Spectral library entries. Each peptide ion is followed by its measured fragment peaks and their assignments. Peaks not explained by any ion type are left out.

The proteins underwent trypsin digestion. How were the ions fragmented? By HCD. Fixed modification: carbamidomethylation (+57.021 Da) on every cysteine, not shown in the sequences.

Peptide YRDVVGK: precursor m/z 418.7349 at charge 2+
147.113	73 = y1
186.124	31 = y2-H2O
187.108	57 = y2-NH3
204.134	100 = y2
303.144	16 = b2-NH3
303.202	6 = y3
435.198	80 = b3
506.273	30 = a4
534.269	87 = b4
605.341	85 = a5
633.337	85 = b5
662.362	19 = a6
690.355	68 = b6
ID confidence: confident

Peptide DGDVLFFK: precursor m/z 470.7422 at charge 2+
145.061	37 = a2
147.113	41 = y1
173.056	55 = b2
185.165	7 = internal VL-CO
187.108	13 = internal DV-CO
213.160	13 = internal VL
215.102	13 = internal DV
233.165	15 = internal LF-CO
261.160	24 = internal LF
267.150	19 = internal FF-CO
270.072	12 = b3-H2O
272.124	7 = internal GDV
276.171	15 = y2-H2O
288.083	73 = b3
294.181	100 = y2
295.144	6 = internal FF
328.187	19 = internal DVL
359.157	6 = a4
360.229	9 = internal VLF
387.153	9 = b4
441.249	72 = y3
554.333	62 = y4
653.400	30 = y5
768.423	18 = y6
825.454	7 = y7
ID confidence: confident

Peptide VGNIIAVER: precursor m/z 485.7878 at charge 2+
157.097	11 = b2
158.092	2 = y1-NH3
172.072	4 = internal GN
175.119	18 = y1
185.128	2 = internal IA
200.139	17 = internal NI-CO
201.123	2 = internal VE-CO
228.134	5 = internal NI
229.117	2 = internal VE
243.146	2 = a3
271.139	38 = b3
285.155	6 = internal GNI
287.135	5 = y2-NH3
304.162	5 = y2
356.229	13 = a4
384.223	8 = b4
386.202	2 = y3-NH3
403.231	12 = y3
474.266	62 = y4
587.350	100 = y5
700.433	17 = y6
814.478	14 = y7
854.478	8 = y8-NH3
871.500	34 = y8
ID confidence: confident